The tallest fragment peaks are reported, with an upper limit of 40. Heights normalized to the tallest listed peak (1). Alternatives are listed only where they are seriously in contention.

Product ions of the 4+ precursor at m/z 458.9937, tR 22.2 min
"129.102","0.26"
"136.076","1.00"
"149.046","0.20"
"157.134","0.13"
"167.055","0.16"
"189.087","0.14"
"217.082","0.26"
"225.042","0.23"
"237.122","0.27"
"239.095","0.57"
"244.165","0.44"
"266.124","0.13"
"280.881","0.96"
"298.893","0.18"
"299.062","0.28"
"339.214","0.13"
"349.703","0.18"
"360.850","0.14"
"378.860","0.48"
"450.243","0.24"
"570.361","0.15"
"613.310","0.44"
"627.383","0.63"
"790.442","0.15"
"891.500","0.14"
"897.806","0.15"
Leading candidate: ALHQYLSETYGPTKPK (fairly high)
Mods: none
Formula: C84H129N21O25
Intensity explained: 51%
Cleavages seen: 7 of 15
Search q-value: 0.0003
From protein: Pre-mRNA-splicing factor CWC26 (BUD13, P46947)
Position in protein: 2-17
Taxon: Saccharomyces cerevisiae
Neutral mass: 1831.946 Da
Explained peaks:
136.076: imm Y
627.383: y6
244.165: y2
613.310: b5
129.102: y1-H2O
217.082: SE internal
450.243: b4
790.442: y7
570.361: y5
891.500: y8
189.087: SE-CO internal
157.134: a2
266.124: HQ internal

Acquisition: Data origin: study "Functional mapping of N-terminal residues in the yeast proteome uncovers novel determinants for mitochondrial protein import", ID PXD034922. The sample is from Saccharomyces cerevisiae. Sample details: strain: BY4741; material: cells; genotype: ARD1-protein A tagged; treatment: bait Ard1p (NatA); extract: IgG affinity purification of translating ribosomes (sel-TRAP). Digestion: trypsin. Tandem mass spectra were obtained on Q Exactive by means of HCD fragmentation.